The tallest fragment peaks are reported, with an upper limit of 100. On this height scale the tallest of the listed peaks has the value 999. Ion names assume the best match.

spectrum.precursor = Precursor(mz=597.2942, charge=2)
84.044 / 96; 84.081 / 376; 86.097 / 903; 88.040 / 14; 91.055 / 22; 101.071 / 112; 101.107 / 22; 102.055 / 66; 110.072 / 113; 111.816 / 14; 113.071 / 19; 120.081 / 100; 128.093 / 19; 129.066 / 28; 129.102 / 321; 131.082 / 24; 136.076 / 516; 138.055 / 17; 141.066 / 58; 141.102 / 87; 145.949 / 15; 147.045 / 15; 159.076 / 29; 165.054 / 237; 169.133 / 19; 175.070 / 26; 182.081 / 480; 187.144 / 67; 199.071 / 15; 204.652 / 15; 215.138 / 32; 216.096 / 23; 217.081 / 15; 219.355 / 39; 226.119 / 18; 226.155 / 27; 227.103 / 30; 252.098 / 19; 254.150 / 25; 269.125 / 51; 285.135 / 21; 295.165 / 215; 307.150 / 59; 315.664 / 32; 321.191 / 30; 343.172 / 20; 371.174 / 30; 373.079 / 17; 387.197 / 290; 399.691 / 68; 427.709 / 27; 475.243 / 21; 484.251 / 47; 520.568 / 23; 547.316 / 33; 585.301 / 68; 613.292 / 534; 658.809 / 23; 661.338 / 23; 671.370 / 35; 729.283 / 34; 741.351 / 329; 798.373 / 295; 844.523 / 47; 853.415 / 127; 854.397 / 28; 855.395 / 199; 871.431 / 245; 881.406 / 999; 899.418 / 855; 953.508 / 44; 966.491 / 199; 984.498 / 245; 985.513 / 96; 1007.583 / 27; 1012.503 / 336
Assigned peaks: 182.081 [y1] | 295.165 [y2] | 387.197 [b3] | 484.251 [b4] | 613.292 [b5] | 307.150 [b5^2+] | 741.351 [b6] | 798.373 [b7] | 399.691 [b7^2+] | 899.418 [b8] | 1012.503 [b9] | 881.406 [b8-H2O] | 585.301 [a5] | 871.431 [a8] | 131.082 [int. GT-CO] | 141.066 [int. GT-H2O] | 159.076 [int. GT] | 187.144 [int. TL-CO] | 215.138 [int. TL] | 227.103 [int. EP] | 84.044 [Imm-E-H2O] | 86.097 [Imm-L/I] | 101.071 [Imm-Q] | 102.055 [Imm-E] | 136.076 [Imm-Y]
Best hit: RTEPEQGTLY
Confidence: firm, 99%
Also possible: none
Monoisotopic mass: 1192.5724 Da; Explained intensity: 69%; Cleavages seen: 7 of 9; Organism: Homo sapiens; Neutral mass: 1192.574 Da; Order not fixed by the main ion series: R1-E3

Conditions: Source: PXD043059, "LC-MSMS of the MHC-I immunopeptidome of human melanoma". Species of origin: Homo sapiens. The sample: extract: MHC class I immunoprecipitated peptides. Peptides analyzed as is, no protease digest. Which instrument? orbitrap.